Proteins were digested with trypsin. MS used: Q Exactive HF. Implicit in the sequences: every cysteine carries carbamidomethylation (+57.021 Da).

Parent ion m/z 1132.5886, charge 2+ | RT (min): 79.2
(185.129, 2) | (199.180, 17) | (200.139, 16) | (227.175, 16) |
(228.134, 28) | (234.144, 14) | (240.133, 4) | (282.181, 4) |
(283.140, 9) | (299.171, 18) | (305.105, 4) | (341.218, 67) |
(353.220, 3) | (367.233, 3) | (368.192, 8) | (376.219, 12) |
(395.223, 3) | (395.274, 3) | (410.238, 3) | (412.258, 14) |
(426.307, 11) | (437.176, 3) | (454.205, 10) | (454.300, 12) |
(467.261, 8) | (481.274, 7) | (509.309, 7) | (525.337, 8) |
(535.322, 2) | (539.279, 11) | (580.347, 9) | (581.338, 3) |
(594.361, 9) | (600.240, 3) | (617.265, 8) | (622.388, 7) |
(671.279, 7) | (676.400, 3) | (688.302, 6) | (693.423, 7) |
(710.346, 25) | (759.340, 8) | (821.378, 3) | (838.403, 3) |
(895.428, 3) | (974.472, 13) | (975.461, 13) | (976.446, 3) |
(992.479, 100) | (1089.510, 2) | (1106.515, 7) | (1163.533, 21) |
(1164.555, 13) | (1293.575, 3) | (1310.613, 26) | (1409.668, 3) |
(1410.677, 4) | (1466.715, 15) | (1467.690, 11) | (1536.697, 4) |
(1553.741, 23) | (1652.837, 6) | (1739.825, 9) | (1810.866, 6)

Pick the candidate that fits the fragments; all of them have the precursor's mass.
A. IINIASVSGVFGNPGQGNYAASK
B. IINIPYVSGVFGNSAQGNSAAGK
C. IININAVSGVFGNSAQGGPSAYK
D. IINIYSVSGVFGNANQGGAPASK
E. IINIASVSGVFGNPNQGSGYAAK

A fits best.

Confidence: 0.99
Labelled peaks: IA internal = 185.129, a(2) = 199.180, IN-CO internal = 200.139, b(2) = 227.175, IN internal = 228.134, y(2) = 234.144, PGQ internal = 283.140, NIA internal = 299.171, b(3) = 341.218, y(4) = 376.219, a(4) = 426.307, PGQGN internal = 454.205, b(4) = 454.300, b(5) = 525.337, y(5) = 539.279, b(6)-H2O = 594.361, PGQGNY internal = 617.265, b(7)-H2O = 693.423, y(7) = 710.346, y(8)-NH3 = 821.378, y(8) = 838.403, y(9) = 895.428, y(10)-H2O = 974.472, y(10)-NH3 = 975.461, y(10) = 992.479, y(11)-NH3 = 1089.510, y(11) = 1106.515, y(12) = 1163.533, y(13)-NH3 = 1293.575, y(13) = 1310.613, y(14) = 1409.668, y(14) M+1 = 1410.677, y(15) = 1466.715, y(16)-NH3 = 1536.697, y(16) = 1553.741, y(18) = 1739.825, y(19) = 1810.866